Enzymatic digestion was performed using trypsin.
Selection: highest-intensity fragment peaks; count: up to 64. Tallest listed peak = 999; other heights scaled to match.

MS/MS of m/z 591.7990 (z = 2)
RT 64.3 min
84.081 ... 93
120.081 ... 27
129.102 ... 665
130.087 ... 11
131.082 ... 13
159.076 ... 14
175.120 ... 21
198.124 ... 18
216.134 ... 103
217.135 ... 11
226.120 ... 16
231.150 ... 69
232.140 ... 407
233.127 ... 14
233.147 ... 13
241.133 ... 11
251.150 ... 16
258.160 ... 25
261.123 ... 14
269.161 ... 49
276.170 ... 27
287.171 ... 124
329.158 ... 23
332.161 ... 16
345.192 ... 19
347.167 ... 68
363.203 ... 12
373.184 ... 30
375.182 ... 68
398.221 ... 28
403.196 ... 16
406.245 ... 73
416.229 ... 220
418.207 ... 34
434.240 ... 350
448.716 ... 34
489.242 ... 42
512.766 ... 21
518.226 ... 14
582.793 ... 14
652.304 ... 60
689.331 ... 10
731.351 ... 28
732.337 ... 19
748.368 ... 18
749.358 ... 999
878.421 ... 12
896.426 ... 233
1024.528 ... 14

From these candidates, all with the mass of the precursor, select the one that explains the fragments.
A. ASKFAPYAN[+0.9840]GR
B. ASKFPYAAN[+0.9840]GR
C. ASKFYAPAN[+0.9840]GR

ASKFPYAAN[+0.9840]GR, candidate B. Ion matches (b and y): 13 for A, 15 for B and 13 for C.

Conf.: 0.99
Labelled peaks: 84.081 = immonium K-NH3; 120.081 = immonium F; 131.082 = a2+; 159.076 = b2+; 175.120 = y1+; 198.124 = internal SK-H2O; 216.134 = internal SK; 217.135 = internal SK M+1; 232.140 = y2+; 233.127 = internal PY-CO; 261.123 = internal PY; 269.161 = b3-H2O+; 276.170 = internal KF; 287.171 = b3+; 329.158 = y3-H2O+; 332.161 = internal PYA; 345.192 = internal SKF-H2O; 347.167 = y3+; 363.203 = internal SKF; 375.182 = y7++; 403.196 = internal PYAA; 406.245 = a4+; 416.229 = b4-H2O+; 418.207 = y4+; 434.240 = b4+; 448.716 = y8++; 489.242 = y5+; 512.766 = y9++; 518.226 = internal PYAAN[+0.9840]; 582.793 = parent-H2O++; 652.304 = y6+; 732.337 = y7-NH3+; 748.368 = b7-NH3+; 749.358 = y7+; 896.426 = y8+; 1024.528 = y9+